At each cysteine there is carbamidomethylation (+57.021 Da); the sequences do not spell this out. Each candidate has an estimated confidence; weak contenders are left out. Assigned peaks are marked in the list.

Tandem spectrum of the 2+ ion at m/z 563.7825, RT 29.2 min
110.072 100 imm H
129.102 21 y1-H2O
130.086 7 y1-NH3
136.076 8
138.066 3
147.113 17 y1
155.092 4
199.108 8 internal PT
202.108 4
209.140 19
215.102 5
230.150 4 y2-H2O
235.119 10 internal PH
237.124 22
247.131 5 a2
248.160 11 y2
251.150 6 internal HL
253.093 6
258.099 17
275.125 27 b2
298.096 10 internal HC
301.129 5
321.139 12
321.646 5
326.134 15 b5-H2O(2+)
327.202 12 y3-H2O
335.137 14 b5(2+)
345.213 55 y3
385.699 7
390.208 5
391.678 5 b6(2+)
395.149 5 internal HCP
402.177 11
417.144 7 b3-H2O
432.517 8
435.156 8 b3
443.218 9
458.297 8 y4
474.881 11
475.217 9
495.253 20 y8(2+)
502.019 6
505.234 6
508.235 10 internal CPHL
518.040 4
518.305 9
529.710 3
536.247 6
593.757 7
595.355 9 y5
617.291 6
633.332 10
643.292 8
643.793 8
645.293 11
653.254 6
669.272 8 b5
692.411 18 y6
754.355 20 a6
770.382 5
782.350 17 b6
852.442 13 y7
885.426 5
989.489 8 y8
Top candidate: HHCPHLPTK
ID confidence: 99%
Modifications: only the fixed ones; Formula: C49H75N17O12S; Precursor error: +0.2 ppm; Backbone bonds with an ion: 8 of 8

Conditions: Material from Homo sapiens was analysed. Digestion was done with trypsin. Fragment ions were generated by HCD.